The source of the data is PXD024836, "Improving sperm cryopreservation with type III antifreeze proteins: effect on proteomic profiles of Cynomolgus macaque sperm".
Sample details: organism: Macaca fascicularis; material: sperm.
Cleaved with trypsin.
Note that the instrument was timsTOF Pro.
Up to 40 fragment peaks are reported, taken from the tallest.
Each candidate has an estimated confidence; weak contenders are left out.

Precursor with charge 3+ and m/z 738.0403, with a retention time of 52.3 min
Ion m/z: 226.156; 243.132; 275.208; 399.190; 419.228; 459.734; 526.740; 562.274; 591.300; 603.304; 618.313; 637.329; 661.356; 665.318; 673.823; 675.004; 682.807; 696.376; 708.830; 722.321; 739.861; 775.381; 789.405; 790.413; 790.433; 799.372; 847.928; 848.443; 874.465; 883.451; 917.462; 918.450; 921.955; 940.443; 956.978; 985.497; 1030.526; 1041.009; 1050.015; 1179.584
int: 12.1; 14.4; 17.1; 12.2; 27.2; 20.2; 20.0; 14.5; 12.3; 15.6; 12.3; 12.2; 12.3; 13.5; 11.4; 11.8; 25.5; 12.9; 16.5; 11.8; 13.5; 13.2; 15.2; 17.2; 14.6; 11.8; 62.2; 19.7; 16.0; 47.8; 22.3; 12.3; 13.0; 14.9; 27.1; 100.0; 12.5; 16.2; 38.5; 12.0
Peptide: LEGFAN(deam)GHLEILGAINDGDKK
Estimated probability: 90%
Competing matches: none found
PTMs: deamidation on N6 | Molecular formula: C97H154N26O33 | Error: -8.2 ppm | Share of listed intensity explained: 56% | Backbone bonds with an ion: 12 of 20 | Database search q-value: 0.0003 | Observed mass: 2211.099 Da | Residues whose order the peaks leave open: F4-A5, G7-L9, E10-I11, G13-A14, I15-N16, G18-D19
Interpreted peaks:
y2: 275.208
y5: 562.274
y7: 789.405
y9: 917.462
y10: 1030.526
y15 2+: 790.433
y16 2+: 847.928
y18 2+: 956.978
y19 2+: 985.497
y20 2+: 1050.015
b2: 243.132
b9: 940.443
b17 2+: 883.451
y17-H2O 2+: 874.465
y20-H2O 2+: 1041.009
b10-NH3 2+: 526.740